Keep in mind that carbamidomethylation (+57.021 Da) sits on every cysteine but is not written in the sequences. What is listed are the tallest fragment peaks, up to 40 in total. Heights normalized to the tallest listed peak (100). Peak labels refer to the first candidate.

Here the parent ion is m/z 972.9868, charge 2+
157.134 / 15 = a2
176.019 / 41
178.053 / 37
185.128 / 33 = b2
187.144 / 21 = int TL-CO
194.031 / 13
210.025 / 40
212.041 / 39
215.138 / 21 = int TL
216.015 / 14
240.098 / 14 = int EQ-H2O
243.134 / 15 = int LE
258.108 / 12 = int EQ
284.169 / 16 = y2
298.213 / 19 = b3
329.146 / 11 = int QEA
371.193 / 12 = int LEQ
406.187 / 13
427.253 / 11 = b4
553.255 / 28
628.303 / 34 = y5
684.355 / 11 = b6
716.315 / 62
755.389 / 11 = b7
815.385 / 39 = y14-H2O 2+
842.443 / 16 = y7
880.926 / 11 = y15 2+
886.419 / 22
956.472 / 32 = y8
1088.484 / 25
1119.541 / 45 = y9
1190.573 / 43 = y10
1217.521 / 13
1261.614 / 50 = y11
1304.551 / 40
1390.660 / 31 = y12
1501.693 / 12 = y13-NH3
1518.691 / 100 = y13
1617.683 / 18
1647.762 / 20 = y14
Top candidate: ALLEQEAAYNTLSQEHK
Estimated confidence: 99%
Alternatives: none
Mods: none | Elemental formula: C84H133N23O30 | Monoisotopic mass: 1943.9589 Da | Bond coverage: 11 of 16 | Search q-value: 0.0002 | Precursor neutral mass: 1943.959 Da

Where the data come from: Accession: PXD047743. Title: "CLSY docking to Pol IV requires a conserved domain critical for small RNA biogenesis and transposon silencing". The biological source of the sample is Arabidopsis thaliana. Recorded for this sample: material: flowers, immunoprecipitated. Protease for the digest: trypsin. MS used: Q Exactive.